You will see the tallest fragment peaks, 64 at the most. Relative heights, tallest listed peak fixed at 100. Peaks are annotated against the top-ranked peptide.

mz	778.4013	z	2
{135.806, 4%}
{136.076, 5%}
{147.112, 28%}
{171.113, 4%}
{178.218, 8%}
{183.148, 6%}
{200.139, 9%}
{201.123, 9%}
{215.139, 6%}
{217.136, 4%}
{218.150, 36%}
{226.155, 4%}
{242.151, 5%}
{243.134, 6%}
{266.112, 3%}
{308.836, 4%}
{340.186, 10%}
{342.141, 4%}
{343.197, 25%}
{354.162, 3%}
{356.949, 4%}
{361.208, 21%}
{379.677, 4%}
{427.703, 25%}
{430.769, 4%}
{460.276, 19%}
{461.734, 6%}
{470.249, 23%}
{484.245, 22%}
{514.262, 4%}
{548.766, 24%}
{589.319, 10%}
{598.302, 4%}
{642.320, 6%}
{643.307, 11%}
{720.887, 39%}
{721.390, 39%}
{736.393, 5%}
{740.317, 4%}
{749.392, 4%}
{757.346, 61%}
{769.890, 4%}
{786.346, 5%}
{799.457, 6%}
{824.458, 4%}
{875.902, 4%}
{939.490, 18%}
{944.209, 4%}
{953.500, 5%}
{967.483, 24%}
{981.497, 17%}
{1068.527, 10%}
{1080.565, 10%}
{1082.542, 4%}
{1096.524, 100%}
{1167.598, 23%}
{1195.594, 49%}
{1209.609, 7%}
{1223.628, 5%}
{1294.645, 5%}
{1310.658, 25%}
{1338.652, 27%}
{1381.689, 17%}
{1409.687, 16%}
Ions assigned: y(1) at 147.11, y(2) at 218.15, y(3) at 361.21, y(4) at 460.28, y(5) at 589.32, y(7) at 799.46, y(12)^2+ at 720.89, b(4) at 514.26, b(5) at 643.31, b(6) at 757.35, b(7)^2+ at 427.70, b(8) at 967.48, b(8)^2+ at 484.25, b(9) at 1096.52, b(9)^2+ at 548.77, b(10) at 1195.59, b(10)^2+ at 598.30, b(11) at 1338.65, b(12) at 1409.69, y(2)-18 at 200.14, y(3)-18 at 343.20, y(11)-17 at 1310.66, b(6)-17 at 740.32, a(2) at 201.12, a(8) at 939.49, a(9) at 1068.53, a(10) at 1167.60, a(12) at 1381.69, parent-17^2+ at 769.89, int(IE-28) at 215.14, int(IE) at 243.13, int(PIE) at 340.19, y(12)^2+ iso1 at 721.39
Peptide: DIREENPIEVE[Methyl]AK (strong)
Molecular formula: C66H110N18O25
Calculated mass: 1554.7890 Da
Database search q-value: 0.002
From protein: Succinate--CoA ligase [ADP-forming] subunit beta (sucC, A5FHX8)
Residues: 243-255
Taxon: Flavobacterium johnsoniae
Order not fixed by the main ion series: I2-E4

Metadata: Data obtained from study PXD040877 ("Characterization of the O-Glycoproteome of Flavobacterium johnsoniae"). Taxonomy: Flavobacterium johnsoniae UW101. Recorded for this sample: strain: UW101; extract: SDS-PAGE gel bands, trypsin digest. The peptides come from proteins digested with trypsin. The instrument in this experiment was Orbitrap Fusion Lumos.